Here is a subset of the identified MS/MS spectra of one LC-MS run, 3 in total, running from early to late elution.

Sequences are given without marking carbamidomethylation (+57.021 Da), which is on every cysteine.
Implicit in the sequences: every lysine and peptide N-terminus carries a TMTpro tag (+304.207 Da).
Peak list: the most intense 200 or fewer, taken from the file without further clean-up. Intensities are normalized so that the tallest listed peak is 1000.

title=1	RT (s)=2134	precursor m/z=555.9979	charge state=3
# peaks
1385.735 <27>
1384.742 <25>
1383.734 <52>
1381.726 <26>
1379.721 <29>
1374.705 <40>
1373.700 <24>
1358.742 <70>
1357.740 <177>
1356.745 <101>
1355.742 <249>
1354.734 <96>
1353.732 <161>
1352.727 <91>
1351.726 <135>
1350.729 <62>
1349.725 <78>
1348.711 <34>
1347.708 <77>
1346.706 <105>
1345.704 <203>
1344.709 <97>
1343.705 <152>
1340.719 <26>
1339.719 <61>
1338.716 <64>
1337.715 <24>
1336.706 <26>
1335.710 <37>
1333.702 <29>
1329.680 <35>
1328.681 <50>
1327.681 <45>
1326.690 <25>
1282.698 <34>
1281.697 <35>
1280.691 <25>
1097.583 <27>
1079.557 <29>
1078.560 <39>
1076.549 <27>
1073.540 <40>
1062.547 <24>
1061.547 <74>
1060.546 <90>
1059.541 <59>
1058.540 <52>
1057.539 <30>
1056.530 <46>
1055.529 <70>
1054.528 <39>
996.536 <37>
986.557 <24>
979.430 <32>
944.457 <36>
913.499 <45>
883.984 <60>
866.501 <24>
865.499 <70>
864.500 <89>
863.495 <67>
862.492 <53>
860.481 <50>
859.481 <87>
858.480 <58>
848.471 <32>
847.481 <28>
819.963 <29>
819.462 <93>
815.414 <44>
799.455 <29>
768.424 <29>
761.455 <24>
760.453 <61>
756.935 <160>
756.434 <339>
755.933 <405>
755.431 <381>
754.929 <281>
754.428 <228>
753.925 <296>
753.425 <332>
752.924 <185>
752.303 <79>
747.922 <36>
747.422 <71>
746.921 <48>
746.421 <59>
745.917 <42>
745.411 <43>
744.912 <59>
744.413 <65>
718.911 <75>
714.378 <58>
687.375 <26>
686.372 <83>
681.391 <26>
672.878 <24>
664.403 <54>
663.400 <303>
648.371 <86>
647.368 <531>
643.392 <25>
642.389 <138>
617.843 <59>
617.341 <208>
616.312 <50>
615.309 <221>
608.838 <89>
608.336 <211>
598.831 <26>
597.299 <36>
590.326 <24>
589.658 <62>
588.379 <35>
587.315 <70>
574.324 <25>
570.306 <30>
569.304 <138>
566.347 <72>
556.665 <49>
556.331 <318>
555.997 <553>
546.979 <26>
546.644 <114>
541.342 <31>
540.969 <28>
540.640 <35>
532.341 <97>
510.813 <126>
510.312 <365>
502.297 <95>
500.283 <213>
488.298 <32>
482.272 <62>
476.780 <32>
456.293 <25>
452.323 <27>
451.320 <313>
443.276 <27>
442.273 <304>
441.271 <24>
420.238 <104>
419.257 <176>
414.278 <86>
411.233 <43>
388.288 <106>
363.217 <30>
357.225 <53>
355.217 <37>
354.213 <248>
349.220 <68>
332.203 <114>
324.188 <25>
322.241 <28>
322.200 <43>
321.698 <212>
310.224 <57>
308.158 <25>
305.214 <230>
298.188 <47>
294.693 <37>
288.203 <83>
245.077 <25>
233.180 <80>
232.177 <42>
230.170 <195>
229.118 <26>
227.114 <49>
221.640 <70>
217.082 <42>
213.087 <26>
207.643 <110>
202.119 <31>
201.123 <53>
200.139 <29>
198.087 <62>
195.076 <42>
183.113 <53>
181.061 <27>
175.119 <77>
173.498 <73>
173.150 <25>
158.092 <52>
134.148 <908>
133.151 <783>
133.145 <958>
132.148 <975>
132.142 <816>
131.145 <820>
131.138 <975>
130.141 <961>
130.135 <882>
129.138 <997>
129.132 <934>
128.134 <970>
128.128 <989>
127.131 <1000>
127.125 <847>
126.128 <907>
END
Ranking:
  NLDISRPDK - 99%
Error: +0.7 ppm | Explained intensity: 61% | Bond coverage: 8 of 8 | Source protein: Dolichyl-diphosphooligosaccharide--protein glycosyltransferase subunit STT3A (Stt3a, A0A8I6AND0) | Measured neutral mass: 1664.972 Da
Marked peaks: y1 (451.320); y2 (566.347); y3 (663.400); y3(2+) (332.203); y6(2+) (510.312); b1 (419.257); b2 (532.341); b3 (647.368); b4 (760.453); b5 (847.481); b6(2+) (502.297); b8(2+) (608.336); b6-17 (986.557); prec(3+) (555.997); internal ISR (357.225); whole tag (305.214); reporter (126.128); reporter (127.125); reporter (127.131); reporter (128.128); reporter (128.134); reporter (129.132); reporter (129.138); reporter (130.135); reporter (130.141); reporter (131.138); reporter (131.145); reporter (132.142); reporter (132.148); reporter (133.145); reporter (133.151); reporter (134.148); y1 isotope (452.323); y6(2+) isotope (510.813); prec(3+) isotope (556.331); prec(3+) 2nd isotope (556.665); b8(2+) isotope (608.838); b3 isotope (648.371); y3 isotope (664.403); b4 isotope (761.455)

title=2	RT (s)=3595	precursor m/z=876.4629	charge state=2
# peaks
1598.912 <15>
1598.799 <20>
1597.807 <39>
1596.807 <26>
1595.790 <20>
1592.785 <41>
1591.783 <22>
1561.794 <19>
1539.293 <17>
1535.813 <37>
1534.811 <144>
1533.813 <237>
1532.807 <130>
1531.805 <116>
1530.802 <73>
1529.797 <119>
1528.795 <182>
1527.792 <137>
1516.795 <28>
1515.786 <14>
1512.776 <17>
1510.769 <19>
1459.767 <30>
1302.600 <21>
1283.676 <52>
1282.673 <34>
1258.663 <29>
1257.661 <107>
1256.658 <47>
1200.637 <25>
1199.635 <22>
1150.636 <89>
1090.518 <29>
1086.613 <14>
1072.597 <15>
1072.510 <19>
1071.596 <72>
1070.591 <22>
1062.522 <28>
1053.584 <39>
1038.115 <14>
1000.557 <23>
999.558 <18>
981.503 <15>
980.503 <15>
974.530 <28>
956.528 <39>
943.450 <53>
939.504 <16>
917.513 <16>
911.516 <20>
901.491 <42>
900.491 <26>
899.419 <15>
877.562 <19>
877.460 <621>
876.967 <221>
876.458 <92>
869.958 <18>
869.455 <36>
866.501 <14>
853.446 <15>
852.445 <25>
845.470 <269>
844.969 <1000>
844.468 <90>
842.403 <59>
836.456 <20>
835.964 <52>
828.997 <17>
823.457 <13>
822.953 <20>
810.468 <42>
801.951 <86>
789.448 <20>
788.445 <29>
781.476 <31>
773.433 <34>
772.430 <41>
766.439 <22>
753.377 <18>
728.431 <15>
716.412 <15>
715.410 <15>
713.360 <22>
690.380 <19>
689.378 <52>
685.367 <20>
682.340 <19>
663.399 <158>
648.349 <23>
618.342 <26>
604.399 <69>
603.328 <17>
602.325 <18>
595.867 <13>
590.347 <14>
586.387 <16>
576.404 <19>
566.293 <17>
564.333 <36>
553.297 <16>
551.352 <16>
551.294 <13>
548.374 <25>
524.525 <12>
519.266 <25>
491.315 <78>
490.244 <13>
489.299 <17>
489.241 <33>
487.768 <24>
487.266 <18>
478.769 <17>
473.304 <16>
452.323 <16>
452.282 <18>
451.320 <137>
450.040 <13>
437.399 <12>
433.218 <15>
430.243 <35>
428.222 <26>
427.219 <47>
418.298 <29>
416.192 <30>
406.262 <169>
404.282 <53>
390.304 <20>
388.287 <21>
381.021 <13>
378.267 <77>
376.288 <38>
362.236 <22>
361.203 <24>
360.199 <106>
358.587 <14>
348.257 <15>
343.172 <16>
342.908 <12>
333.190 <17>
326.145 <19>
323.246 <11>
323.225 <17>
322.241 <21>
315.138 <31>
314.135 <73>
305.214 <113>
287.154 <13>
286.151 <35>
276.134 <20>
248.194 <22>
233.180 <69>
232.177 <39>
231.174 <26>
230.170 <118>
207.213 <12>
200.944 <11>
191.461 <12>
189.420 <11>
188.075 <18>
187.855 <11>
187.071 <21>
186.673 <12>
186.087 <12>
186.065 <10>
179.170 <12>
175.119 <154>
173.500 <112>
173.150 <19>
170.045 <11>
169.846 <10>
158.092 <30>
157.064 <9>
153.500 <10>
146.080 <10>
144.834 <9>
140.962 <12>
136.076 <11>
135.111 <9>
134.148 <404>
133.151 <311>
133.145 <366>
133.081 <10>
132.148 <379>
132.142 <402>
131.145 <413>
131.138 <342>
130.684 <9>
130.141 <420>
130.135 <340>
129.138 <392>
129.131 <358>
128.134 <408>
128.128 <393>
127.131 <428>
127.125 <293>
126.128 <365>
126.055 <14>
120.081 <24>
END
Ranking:
  TM(ox)EAVQGLLEQGR - 90%
Error: -5.5 ppm | Explained intensity: 51% | Bond coverage: 11 of 12 | Source protein: Fatty acid synthase (Fasn, P12785) | Measured neutral mass: 1750.911 Da
Marked peaks: y1 (175.119); y3 (360.199); y4 (489.241); y5 (602.325); y6 (715.410); y7 (772.430); y8 (900.491); y9 (999.558); y10 (1070.591); y11 (1199.635); b1 (406.262); b2 (553.297); b3 (682.340); b4 (753.377); b5 (852.445); b6 (980.503); y1-17 (158.092); y3-17 (343.172); y12-64 (1282.673); b2-64 (489.299); b3-64 (618.342); b4-64 (689.378); b5-64 (788.445); b8-64 (1086.613); a1 (378.267); prec-64(2+) (844.468); whole tag (305.214); reporter (126.128); reporter (127.125); reporter (127.131); reporter (128.128); reporter (128.134); reporter (129.131); reporter (129.138); reporter (130.135); reporter (130.141); reporter (131.138); reporter (131.145); reporter (132.142); reporter (132.148); reporter (133.145); reporter (133.151); reporter (134.148); y3 isotope (361.203); y4 isotope (490.244); b4-64 isotope (690.380); y7 isotope (773.433); b5-64 isotope (789.448); b5 isotope (853.446); b6 isotope (981.503); y11 isotope (1200.637); y12-64 isotope (1283.676)

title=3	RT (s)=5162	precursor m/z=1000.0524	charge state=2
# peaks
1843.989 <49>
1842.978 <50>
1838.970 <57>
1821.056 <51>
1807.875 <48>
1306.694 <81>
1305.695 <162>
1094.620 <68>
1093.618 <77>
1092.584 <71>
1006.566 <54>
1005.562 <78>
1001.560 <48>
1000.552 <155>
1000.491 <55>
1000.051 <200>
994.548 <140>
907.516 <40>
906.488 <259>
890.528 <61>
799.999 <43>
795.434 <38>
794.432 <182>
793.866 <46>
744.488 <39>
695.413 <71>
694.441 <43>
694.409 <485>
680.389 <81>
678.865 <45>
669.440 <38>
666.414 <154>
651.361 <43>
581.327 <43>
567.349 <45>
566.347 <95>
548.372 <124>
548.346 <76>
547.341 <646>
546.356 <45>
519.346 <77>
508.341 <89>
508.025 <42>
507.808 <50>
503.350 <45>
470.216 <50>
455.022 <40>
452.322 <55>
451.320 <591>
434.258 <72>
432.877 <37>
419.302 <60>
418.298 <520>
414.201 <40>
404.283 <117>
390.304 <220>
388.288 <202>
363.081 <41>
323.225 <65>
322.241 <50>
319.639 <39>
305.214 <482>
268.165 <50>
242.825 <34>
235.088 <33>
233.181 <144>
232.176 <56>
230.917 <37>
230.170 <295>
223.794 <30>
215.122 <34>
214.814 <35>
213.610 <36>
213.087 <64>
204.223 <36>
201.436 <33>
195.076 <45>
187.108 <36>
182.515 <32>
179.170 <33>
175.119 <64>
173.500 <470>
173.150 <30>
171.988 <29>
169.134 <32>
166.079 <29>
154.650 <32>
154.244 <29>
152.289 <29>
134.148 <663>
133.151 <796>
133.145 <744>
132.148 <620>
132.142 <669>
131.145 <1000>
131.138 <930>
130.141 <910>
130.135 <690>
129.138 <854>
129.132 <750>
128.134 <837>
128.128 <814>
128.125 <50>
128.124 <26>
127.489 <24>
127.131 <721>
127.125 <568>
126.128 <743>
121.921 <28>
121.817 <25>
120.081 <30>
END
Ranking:
  LEFPDVSINNDK - 99%
Error: -0.8 ppm | Explained intensity: 83% | Bond coverage: 10 of 11 | Measured neutral mass: 1998.090 Da
Marked peaks: y1 (451.320); y2 (566.347); y3 (680.389); y4 (794.432); y5 (907.516); y6 (994.548); y7 (1093.618); y9 (1305.695); b1 (418.298); b2 (547.341); b3 (694.409); b5 (906.488); b6 (1005.562); b7 (1092.584); a1 (390.304); a2 (519.346); a3 (666.414); prec(2+) (1000.051); internal VS (187.108); internal PD (213.087); imm. F (120.081); whole tag (305.214); reporter (126.128); reporter (127.125); reporter (127.131); reporter (128.124); reporter (128.125); reporter (128.128); reporter (128.134); reporter (129.132); reporter (129.138); reporter (130.135); reporter (130.141); reporter (131.138); reporter (131.145); reporter (132.142); reporter (132.148); reporter (133.145); reporter (133.151); reporter (134.148); b1 isotope (419.302); y1 isotope (452.322); b2 isotope (548.346); y2 isotope (567.349); b3 isotope (695.413); y4 isotope (795.434); prec(2+) isotope (1000.552); b6 isotope (1006.566); y7 isotope (1094.620); y9 isotope (1306.694)

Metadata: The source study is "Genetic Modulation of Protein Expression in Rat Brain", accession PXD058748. Sample: Rattus norvegicus. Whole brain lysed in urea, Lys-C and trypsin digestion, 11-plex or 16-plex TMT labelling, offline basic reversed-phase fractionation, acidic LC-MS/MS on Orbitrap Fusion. Recorded for this sample: material: whole brain. Proteins were digested with trypsin. MS instrument: Orbitrap Fusion | fragmentation: HCD.